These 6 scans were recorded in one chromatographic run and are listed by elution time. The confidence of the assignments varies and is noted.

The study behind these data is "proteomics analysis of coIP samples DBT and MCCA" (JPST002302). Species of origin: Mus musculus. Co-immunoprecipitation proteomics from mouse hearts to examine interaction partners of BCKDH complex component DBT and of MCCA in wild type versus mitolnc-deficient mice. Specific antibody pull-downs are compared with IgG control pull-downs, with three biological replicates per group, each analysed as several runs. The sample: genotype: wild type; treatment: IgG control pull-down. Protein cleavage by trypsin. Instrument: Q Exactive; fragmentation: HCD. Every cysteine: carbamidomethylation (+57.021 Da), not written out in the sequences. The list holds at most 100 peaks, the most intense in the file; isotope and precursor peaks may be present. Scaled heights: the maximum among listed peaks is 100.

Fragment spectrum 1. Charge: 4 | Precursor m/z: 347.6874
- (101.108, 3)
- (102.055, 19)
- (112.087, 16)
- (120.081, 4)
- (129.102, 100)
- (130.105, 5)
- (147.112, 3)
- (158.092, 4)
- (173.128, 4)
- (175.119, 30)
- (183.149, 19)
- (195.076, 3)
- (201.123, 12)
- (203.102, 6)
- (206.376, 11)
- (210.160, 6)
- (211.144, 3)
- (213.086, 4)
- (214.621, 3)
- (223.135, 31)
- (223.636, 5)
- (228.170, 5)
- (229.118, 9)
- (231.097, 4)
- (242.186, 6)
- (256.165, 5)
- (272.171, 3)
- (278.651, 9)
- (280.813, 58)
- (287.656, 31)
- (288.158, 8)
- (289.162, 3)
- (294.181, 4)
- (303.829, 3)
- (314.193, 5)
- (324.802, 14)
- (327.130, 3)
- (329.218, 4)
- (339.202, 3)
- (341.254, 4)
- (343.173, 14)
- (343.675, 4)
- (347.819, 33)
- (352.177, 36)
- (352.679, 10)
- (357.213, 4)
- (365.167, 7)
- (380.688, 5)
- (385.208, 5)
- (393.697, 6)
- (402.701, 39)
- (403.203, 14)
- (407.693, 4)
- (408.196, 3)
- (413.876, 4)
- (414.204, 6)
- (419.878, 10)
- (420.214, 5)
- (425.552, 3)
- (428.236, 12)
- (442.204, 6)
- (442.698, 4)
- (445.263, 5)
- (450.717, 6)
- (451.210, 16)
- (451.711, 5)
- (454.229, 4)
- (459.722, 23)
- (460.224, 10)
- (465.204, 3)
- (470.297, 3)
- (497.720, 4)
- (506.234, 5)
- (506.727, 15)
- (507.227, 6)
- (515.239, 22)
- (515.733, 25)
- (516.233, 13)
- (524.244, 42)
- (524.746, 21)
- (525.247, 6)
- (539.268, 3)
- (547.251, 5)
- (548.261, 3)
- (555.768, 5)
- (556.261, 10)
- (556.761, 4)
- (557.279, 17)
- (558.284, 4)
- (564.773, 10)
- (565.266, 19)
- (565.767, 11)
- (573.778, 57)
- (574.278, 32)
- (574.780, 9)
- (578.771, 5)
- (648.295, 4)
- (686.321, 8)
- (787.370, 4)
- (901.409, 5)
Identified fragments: 175.12 -> y(1), 445.26 -> y(3), 223.14 -> y(3)^2, 287.66 -> y(4)^2, 352.18 -> y(5)^2, 402.70 -> y(6)^2, 459.72 -> y(7)^2, 524.24 -> y(8)^2, 573.78 -> y(9)^2, 425.55 -> y(10)^3, 242.19 -> b(2), 341.25 -> b(3), 470.30 -> b(4), 158.09 -> y(1)-NH3, 314.19 -> y(2)-NH3, 428.24 -> y(3)-NH3, 214.62 -> y(3)-NH3^2, 557.28 -> y(4)-NH3, 278.65 -> y(4)-H2O^2, 686.32 -> y(5)-NH3, 343.17 -> y(5)-H2O^2, 787.37 -> y(6)-NH3, 393.70 -> y(6)-H2O^2, 901.41 -> y(7)-NH3, 450.72 -> y(7)-H2O^2, 451.21 -> y(7)-NH3^2, 515.24 -> y(8)-H2O^2, 515.73 -> y(8)-NH3^2, 564.77 -> y(9)-H2O^2, 565.27 -> y(9)-NH3^2, 201.12 -> int VE-CO, 203.10 -> int TE-CO, 213.09 -> int TE-H2O, 228.17 -> int KV, 229.12 -> int VE, 231.10 -> int TE, 339.20 -> int KVE-H2O, 357.21 -> int KVE, 101.11 -> Imm-K, 102.06 -> Imm-E, 112.09 -> Imm-R-NH3, 223.64 -> y(3)^2+i, 288.16 -> y(4)^2+i, 343.68 -> y(5)-H2O^2+i, 352.68 -> y(5)^2+i, 403.20 -> y(6)^2+i, 451.71 -> y(7)-NH3^2+i, 460.22 -> y(7)^2+i, 516.23 -> y(8)-NH3^2+i, 524.75 -> y(8)^2+i, 525.25 -> y(8)^2+2i, 558.28 -> y(4)-NH3+i, 565.77 -> y(9)-NH3^2+i, 574.28 -> y(9)^2+i, 574.78 -> y(9)^2+2i
Suggested sequence: IKVENTEENRR
Posterior probability: 99%
Competing matches: n/a

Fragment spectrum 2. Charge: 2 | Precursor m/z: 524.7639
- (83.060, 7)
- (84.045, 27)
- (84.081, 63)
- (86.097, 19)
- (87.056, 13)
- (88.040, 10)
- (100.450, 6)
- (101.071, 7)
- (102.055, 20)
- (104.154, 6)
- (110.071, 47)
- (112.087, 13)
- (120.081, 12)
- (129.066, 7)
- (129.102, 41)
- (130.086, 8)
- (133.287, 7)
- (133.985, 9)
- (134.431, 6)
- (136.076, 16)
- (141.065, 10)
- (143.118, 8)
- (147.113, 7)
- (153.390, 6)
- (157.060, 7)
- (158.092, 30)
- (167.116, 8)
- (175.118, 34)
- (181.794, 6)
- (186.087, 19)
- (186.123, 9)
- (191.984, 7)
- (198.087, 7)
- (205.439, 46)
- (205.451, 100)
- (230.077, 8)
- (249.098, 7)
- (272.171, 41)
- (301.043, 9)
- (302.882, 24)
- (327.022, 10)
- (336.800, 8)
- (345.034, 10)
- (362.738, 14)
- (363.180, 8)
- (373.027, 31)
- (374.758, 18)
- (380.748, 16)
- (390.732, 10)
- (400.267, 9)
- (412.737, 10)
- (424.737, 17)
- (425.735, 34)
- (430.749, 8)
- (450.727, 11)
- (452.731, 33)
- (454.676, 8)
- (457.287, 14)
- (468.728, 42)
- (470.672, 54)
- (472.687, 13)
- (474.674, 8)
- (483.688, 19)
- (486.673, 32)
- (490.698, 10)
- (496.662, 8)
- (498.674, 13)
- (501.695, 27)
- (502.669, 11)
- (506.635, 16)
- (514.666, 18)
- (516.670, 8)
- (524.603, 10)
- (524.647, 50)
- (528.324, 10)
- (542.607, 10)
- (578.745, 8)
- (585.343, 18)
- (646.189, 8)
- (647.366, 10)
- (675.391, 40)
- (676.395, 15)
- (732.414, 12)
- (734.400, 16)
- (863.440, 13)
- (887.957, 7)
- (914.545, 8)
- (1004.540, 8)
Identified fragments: -
Suggested sequence: no reliable match

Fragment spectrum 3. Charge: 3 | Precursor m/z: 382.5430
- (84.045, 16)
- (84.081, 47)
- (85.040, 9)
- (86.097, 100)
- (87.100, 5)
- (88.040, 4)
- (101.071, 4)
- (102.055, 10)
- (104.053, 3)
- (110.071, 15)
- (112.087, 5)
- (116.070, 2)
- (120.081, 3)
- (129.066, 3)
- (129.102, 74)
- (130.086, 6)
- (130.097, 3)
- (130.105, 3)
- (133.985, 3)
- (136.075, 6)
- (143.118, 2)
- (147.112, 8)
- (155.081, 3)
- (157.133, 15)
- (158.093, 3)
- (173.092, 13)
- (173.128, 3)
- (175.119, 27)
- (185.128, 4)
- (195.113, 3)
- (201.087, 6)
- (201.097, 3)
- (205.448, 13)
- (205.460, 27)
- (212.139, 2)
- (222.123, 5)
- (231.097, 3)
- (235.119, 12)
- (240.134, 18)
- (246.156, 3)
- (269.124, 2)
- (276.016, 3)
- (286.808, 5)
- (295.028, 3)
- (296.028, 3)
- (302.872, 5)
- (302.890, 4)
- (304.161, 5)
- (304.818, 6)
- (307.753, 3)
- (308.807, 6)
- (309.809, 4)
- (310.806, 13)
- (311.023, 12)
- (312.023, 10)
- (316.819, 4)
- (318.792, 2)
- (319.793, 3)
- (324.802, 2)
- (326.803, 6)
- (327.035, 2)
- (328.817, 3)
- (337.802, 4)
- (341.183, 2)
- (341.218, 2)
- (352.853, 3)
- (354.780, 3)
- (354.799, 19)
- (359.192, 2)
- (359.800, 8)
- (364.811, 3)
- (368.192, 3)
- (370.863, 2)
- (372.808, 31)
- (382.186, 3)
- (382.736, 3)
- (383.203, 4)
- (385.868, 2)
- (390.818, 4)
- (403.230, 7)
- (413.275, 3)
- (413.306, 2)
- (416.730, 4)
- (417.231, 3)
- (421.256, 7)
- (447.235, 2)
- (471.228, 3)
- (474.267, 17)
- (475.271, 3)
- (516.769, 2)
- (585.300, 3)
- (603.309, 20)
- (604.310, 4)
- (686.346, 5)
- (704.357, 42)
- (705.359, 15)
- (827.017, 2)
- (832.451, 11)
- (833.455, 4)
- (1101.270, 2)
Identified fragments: 175.12 -> y(1), 304.16 -> y(2), 403.23 -> y(3), 474.27 -> y(4), 603.31 -> y(5), 704.36 -> y(6), 832.45 -> y(7), 416.73 -> y(7)^2, 516.77 -> y(9)^2, 185.13 -> b(2), 158.09 -> y(1)-NH3, 585.30 -> y(5)-H2O, 686.35 -> y(6)-H2O, 157.13 -> a(2), 341.18 -> int EKT-H2O, 359.19 -> int EKT, 84.05 -> Imm-E-H2O, 84.08 -> Imm-K-NH3, 86.10 -> Imm-L/I, 102.06 -> Imm-E, 112.09 -> Imm-R-NH3, 87.10 -> Imm-L/I+i, 417.23 -> y(7)^2+i, 475.27 -> y(4)+i, 604.31 -> y(5)+i, 705.36 -> y(6)+i, 833.46 -> y(7)+i
Suggested sequence: LAEKTEAVER
Posterior probability: 99%
Competing matches: n/a

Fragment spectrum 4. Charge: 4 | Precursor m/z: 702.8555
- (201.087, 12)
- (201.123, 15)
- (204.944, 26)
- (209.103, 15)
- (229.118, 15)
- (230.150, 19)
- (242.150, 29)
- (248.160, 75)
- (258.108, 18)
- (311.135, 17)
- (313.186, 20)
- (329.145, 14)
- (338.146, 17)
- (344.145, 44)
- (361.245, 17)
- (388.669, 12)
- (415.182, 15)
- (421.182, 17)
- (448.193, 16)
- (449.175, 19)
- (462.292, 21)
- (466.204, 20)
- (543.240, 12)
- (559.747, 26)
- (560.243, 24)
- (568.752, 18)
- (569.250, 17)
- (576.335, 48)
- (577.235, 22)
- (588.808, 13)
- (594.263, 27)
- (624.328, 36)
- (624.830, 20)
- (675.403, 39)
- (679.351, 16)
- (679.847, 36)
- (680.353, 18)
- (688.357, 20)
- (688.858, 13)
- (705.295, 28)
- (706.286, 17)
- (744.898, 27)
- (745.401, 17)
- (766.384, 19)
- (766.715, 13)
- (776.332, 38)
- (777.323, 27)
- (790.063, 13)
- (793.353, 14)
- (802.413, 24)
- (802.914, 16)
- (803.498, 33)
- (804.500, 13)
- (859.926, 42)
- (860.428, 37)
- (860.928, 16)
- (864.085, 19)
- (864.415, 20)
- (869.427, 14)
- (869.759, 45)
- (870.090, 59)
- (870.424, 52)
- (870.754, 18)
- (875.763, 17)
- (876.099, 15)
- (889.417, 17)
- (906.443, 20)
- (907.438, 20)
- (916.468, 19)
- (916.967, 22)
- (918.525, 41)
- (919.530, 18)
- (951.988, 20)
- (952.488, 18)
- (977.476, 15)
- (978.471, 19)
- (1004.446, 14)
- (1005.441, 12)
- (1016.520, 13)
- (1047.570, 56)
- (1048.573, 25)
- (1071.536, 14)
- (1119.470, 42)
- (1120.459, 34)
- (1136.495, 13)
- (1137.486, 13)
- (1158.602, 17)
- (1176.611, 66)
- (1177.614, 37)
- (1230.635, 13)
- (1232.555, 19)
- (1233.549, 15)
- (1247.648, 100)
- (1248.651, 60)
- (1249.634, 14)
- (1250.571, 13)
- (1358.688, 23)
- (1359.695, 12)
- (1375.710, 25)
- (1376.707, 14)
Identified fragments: 248.16 -> y(2), 361.25 -> y(3), 462.29 -> y(4), 576.34 -> y(5), 675.40 -> y(6), 803.50 -> y(7), 918.53 -> y(8), 1047.57 -> y(9), 1176.61 -> y(10), 588.81 -> y(10)^2, 1247.65 -> y(11), 624.33 -> y(11)^2, 1375.71 -> y(12), 688.36 -> y(12)^2, 744.90 -> y(13)^2, 802.41 -> y(14)^2, 859.93 -> y(15)^2, 916.47 -> y(16)^2, 951.99 -> y(17)^2, 313.19 -> b(3), 906.44 -> b(8), 977.48 -> b(9), 230.15 -> y(2)-H2O, 1158.60 -> y(10)-H2O, 1358.69 -> y(12)-NH3, 679.35 -> y(12)-H2O^2, 679.85 -> y(12)-NH3^2, 1071.54 -> y(19)-NH3^2, 889.42 -> b(8)-NH3, 201.09 -> int EA, 201.12 -> int LD-CO, 209.10 -> int AH, 229.12 -> int LD, 242.15 -> int LQ, 258.11 -> int QE, 311.14 -> int QEA-H2O, 329.15 -> int QEA, 338.15 -> int EAH, 344.15 -> int LDD, 415.18 -> int ALDD, 466.20 -> int QEAH, 624.83 -> y(11)^2+i, 680.35 -> y(12)-NH3^2+i, 688.86 -> y(12)^2+i, 745.40 -> y(13)^2+i, 802.91 -> y(14)^2+i, 804.50 -> y(7)+i, 860.43 -> y(15)^2+i, 860.93 -> y(15)^2+2i, 907.44 -> b(8)+i, 916.97 -> y(16)^2+i, 919.53 -> y(8)+i, 952.49 -> y(17)^2+i, 1048.57 -> y(9)+i, 1177.61 -> y(10)+i, 1248.65 -> y(11)+i, 1359.70 -> y(12)-NH3+i, 1376.71 -> y(12)+i
Suggested sequence: ALQEAHQQALDDLQAEEDKVNTLTK
Posterior probability: 99%
Competing matches: n/a

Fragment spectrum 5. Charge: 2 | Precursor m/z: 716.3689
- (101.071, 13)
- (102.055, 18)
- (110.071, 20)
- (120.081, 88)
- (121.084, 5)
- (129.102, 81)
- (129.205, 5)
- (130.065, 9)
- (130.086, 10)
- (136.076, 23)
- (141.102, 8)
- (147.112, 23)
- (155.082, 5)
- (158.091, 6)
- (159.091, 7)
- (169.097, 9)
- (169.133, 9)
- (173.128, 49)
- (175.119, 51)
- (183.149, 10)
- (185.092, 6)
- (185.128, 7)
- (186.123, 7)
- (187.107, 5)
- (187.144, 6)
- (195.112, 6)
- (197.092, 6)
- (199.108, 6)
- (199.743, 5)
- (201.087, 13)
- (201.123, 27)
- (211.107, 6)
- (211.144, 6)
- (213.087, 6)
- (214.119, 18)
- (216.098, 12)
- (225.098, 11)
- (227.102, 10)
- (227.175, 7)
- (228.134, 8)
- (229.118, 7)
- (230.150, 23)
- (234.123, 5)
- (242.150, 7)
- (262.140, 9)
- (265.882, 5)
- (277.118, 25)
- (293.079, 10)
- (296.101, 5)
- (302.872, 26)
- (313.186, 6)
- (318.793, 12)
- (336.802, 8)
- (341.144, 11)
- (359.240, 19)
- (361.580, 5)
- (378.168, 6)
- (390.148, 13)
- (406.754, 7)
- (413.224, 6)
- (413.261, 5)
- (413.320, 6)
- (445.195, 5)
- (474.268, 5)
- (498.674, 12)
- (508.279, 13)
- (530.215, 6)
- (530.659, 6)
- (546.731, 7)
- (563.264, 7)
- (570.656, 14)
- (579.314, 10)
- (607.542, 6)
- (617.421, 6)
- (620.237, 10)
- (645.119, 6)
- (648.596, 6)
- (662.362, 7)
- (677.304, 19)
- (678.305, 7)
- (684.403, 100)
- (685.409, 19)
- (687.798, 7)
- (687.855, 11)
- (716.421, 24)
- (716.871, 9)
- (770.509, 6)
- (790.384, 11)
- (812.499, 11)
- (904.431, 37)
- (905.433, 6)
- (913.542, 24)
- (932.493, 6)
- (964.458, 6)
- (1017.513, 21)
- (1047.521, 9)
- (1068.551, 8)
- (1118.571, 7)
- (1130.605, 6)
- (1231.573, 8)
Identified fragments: 175.12 -> y(1), 359.24 -> y(3), 474.27 -> y(4), 684.40 -> y(6), 812.50 -> y(7), 406.75 -> y(7)^2, 913.54 -> y(8), 390.15 -> b(3), 620.24 -> b(5), 158.09 -> y(1)-NH3, 378.17 -> int FET, 101.07 -> Imm-Q, 102.06 -> Imm-E, 120.08 -> Imm-F, 121.08 -> Imm-F+i, 685.41 -> y(6)+i
Suggested sequence: (pyro)-QMFETKPLDALR
Posterior probability: 99%
Competing matches: n/a

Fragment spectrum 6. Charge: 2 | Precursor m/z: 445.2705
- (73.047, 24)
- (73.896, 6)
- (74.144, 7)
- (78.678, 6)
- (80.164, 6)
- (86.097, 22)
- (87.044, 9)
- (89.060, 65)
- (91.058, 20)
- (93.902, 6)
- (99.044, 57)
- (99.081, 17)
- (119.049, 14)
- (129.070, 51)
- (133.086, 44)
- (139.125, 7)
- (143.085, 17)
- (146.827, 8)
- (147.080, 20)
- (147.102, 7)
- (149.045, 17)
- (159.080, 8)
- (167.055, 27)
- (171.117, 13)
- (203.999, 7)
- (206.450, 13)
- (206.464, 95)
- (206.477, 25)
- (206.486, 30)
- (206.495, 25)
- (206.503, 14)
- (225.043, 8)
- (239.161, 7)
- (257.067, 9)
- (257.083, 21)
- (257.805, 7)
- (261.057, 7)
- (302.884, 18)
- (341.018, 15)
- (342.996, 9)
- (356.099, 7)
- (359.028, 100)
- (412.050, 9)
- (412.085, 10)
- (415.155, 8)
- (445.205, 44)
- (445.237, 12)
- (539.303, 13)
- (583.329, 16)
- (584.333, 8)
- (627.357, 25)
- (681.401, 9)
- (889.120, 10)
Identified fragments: -
Suggested sequence: unassigned